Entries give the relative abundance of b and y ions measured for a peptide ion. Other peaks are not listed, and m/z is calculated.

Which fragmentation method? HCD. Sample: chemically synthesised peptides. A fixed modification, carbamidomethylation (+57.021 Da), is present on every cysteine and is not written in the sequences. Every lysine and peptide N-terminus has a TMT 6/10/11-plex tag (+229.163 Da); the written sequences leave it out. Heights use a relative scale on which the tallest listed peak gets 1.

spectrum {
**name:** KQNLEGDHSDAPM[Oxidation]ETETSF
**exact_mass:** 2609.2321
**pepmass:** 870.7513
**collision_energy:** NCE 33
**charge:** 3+
m/z | intensité | attribution
1653.860 | 0.01 | b11
1582.823 | 0.02 | b10
1243.705 | 0.05 | b7
1129.044 | 0.03 | b16++
1013.999 | 0.07 | b14++
957.387 | 0.03 | y8
949.478 | 0.06 | b13++
875.960 | 0.05 | b12++
829.530 | 0.02 | b3
827.433 | 1.00 | b11++
791.915 | 0.95 | b10++
734.401 | 0.10 | b9++
690.885 | 0.14 | b8++
622.356 | 0.29 | b7++
587.428 | 0.02 | b1
564.843 | 0.02 | b6++
536.332 | 0.08 | b5++
471.810 | 0.03 | b4++
415.268 | 0.02 | b3++
354.166 | 0.04 | y3
253.118 | 0.14 | y2
166.086 | 0.09 | y1
}

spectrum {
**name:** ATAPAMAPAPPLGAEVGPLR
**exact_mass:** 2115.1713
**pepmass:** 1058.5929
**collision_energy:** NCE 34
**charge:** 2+
m/z | intensité | attribution
1815.979 | 0.04 | y19
1714.931 | 0.05 | y18
1643.894 | 0.52 | y17
1575.840 | 0.03 | b15
1546.841 | 0.06 | y16
1344.763 | 0.30 | y14
1273.726 | 1.00 | y13
1176.674 | 0.05 | y12
1105.636 | 0.35 | y11
1011.549 | 0.27 | b9
1008.584 | 0.06 | y10
843.460 | 0.69 | b7
798.447 | 0.05 | y8
772.422 | 0.49 | b6
670.388 | 0.05 | y6
641.382 | 0.31 | b5
570.345 | 0.06 | b4
553.322 | 0.09 | y11++
541.346 | 0.16 | y5
473.292 | 0.98 | b3
442.277 | 0.07 | y4
402.255 | 0.43 | b2
301.207 | 0.24 | b1
175.119 | 0.06 | y1
}

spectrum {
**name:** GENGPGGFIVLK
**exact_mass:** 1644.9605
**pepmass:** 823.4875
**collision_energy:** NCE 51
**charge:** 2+
m/z | intensité | attribution
945.463 | 0.26 | b8
798.394 | 0.80 | b7
741.373 | 0.48 | b6
701.512 | 0.05 | y4
684.351 | 0.10 | b5
588.428 | 0.17 | y3
587.299 | 0.79 | b4
530.277 | 0.91 | b3
489.360 | 0.44 | y2
416.234 | 1.00 | b2
376.276 | 0.87 | y1
287.192 | 0.86 | b1
}

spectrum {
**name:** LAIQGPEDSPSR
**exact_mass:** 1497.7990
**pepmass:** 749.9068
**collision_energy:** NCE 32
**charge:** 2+
m/z | intensité | attribution
1324.695 | 0.04 | b11
1156.559 | 0.28 | y11
1140.610 | 0.10 | b9
1085.522 | 0.14 | y10
1053.578 | 0.50 | b8
972.438 | 0.15 | y9
938.551 | 0.08 | b7
844.380 | 0.21 | y8
787.358 | 0.07 | y7
712.456 | 0.13 | b5
655.434 | 0.28 | b4
561.263 | 0.10 | y5
543.265 | 0.01 | y10++
527.375 | 0.29 | b3
446.236 | 1.00 | y4
414.291 | 0.34 | b2
359.204 | 0.07 | y3
343.254 | 0.28 | b1
175.119 | 0.09 | y1
}